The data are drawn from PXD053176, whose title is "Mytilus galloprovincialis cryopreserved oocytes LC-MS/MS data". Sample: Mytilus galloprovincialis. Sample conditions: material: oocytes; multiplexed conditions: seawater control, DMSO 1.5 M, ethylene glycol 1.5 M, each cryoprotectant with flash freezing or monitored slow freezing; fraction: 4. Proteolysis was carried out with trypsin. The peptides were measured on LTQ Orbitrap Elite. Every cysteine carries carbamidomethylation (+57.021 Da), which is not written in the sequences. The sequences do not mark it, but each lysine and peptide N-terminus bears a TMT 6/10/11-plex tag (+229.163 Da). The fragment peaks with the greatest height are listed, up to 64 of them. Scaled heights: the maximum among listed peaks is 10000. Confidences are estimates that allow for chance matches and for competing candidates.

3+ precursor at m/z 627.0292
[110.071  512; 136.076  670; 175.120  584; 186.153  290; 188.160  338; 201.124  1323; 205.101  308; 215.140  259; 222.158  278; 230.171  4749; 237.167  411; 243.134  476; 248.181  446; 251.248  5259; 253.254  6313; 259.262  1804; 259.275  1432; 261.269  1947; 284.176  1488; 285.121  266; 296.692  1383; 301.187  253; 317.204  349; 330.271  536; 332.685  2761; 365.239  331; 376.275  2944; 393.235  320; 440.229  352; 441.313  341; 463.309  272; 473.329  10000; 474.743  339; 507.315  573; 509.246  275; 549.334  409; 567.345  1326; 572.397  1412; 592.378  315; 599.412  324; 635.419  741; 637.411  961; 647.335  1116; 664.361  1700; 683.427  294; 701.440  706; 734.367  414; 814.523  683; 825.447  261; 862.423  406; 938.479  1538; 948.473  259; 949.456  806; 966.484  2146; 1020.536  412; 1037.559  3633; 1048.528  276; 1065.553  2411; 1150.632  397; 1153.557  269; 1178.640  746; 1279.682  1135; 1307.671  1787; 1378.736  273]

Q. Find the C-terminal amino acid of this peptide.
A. Lysine, K.

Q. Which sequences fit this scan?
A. YRN(deam)SQSVIEVPK
Certainty: very high, 99%
Other contenders: none found

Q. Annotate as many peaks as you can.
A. immonium Y = 136.076 | int IE-28 = 215.140 | intact tag = 230.171 | y2^2 = 237.167 | int IE = 243.134 | b3^2 = 332.685 | a1 = 365.239 | y1 = 376.275 | b1 = 393.235 | b5^2 = 440.229 | y2 = 473.329 | b6-18^2 = 474.743 | b2 = 549.334 | y3 = 572.397 | b3-17 = 647.335 | b3 = 664.361 | y4-18 = 683.427 | y4 = 701.440 | b4-17 = 734.367 | y5 = 814.523 | b5-17 = 862.423 | b6-18 = 948.473 | b6-17 = 949.456 | b6 = 966.484 | a7 = 1037.559 | b7-17 = 1048.528 | b7 = 1065.553 | b8 = 1178.640 | a9 = 1279.682 | b9 = 1307.671

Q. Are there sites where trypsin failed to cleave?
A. 1 missed, following R2.